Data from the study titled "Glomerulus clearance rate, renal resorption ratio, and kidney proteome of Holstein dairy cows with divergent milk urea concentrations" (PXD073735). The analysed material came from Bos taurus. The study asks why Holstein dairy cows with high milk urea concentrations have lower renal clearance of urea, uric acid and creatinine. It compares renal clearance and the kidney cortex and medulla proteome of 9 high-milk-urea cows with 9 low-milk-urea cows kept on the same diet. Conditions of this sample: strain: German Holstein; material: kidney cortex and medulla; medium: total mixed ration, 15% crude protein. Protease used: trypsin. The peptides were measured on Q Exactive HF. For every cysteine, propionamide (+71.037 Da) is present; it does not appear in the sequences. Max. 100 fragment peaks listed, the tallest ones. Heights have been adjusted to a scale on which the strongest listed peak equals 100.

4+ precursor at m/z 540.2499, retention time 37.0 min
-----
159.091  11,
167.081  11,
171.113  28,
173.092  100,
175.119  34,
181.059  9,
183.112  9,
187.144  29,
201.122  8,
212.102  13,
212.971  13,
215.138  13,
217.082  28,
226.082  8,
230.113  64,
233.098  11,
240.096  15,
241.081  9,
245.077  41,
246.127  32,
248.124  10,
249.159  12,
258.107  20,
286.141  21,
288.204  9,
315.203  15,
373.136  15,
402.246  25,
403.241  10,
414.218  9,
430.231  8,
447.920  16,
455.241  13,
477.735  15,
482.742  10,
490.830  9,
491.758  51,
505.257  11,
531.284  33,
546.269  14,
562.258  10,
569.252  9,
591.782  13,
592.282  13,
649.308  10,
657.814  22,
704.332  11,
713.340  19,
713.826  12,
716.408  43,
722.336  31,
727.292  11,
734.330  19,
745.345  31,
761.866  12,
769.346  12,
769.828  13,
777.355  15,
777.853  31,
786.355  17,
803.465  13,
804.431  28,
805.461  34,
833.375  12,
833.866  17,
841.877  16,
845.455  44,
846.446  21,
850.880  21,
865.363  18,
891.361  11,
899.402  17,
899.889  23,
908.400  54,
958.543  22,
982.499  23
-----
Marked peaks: y_1 +R at 175.119 | y_2 +I at 288.204 | y_3 +N at 402.246 | y_4 +E at 531.284 | y_6 +GK at 716.408 | y_7 +E at 845.455 | y_8 +H at 982.499 | y_8^2 at 491.758 | y_10^2 +NW[Dioxidation] at 657.814 | y_11^2 +E at 722.336 | y_12^2 +Q at 786.355 | y_13^2 +E at 850.880 | y_14^2 +D at 908.400 | b_2 +TA at 173.092 | b_3 +G at 230.113 | y_7-18^2 at 414.218 | y_9-18^2 at 591.782 | y_9-17^2 at 592.282 | y_10-17^2 at 649.308 | y_11-17^2 at 713.826 | y_12-18^2 at 777.355 | y_12-17^2 at 777.853 | y_13-18^2 at 841.877 | y_14-18^2 at 899.402 | y_14-17^2 at 899.889 | b_3-18 at 212.102 | b_6-18 at 569.252 | int GI at 171.113 | int DE-28 at 217.082 | int EQ-18 at 240.096 | int DE at 245.077 | int EQ at 258.107 | int GID at 286.141 | int DEQ at 373.136 | imm. W at 159.091
Top candidate: TAGIDEQENW[Dioxidation]HEGKENIR [fairly high]
Modifications: dioxidation on W10; Chemical formula: C89H136N28O35; Monoisotopic mass: 2156.9723 Da; Cleavages seen: 14 of 17; Source protein: Cytosol aminopeptidase (LAP3, P00727); Location: 105-122; Neutral mass: 2156.970 Da; Order not shown by the fragments: T1-A2, N9-W10, G13-K14